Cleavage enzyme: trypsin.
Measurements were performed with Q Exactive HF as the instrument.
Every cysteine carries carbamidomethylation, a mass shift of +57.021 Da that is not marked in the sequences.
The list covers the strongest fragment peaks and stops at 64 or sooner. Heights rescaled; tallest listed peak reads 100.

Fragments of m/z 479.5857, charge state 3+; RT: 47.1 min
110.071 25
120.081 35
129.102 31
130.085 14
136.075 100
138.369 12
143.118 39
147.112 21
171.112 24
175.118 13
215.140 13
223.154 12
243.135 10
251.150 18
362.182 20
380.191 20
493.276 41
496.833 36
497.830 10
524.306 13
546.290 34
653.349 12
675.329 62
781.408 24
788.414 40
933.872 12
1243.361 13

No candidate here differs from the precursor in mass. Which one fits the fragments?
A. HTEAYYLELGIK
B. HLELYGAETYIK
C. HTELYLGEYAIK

Select B (HLELYGAETYIK). b and y ions matched to peaks: 1 for A, 7 for B and 1 for C.

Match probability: 0.99
Fragment ions:
- 110.071: H immonium
- 129.102: y1-18
- 130.085: y1-17
- 136.075: Y immonium
- 147.112: y1
- 215.140: internal LE-28
- 223.154: a2
- 243.135: internal LE
- 251.150: b2
- 362.182: b3-18
- 380.191: b3
- 493.276: b4
- 524.306: y4
- 653.349: y5
- 781.408: y7